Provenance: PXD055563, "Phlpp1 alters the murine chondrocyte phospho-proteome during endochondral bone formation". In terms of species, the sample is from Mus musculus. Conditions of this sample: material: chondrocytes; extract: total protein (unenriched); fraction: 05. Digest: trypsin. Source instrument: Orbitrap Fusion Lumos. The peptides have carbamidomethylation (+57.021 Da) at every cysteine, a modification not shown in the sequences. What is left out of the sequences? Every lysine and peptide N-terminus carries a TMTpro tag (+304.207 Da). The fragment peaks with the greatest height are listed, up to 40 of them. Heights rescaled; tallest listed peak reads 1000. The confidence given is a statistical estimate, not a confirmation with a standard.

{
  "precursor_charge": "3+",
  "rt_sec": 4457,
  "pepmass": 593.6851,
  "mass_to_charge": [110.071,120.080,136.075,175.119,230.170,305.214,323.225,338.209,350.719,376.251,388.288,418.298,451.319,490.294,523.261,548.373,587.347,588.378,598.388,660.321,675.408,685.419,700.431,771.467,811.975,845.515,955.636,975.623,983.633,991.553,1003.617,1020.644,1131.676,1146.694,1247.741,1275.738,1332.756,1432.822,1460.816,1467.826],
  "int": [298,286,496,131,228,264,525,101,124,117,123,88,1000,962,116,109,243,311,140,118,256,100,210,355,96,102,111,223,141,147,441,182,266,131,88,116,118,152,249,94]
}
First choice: ANPLAYGISHK
Chance of being right: 99%
Could also be: none in contention
Mods: only the fixed ones
Chemical formula: C69[13C]14H133N17[15N]4O21
Calculated mass: 1778.0336 Da
Error: -0.1 ppm
Intensity explained: 52%
From protein: Activating signal cointegrator 1 complex subunit 3 (Ascc3, E9PZJ8)
Protein's organism: Mus musculus
Residues whose order the peaks leave open: none
Annotation: 110.071 imm H, 136.075 imm Y, 305.214 whole tag, 338.209 y3++, 376.251 b1+, 451.319 y1+, 490.294 b2+, 587.347 b3+, 588.378 y2+, 675.408 y3+, 700.431 b4+, 771.467 b5+, 845.515 y5+, 991.553 b7+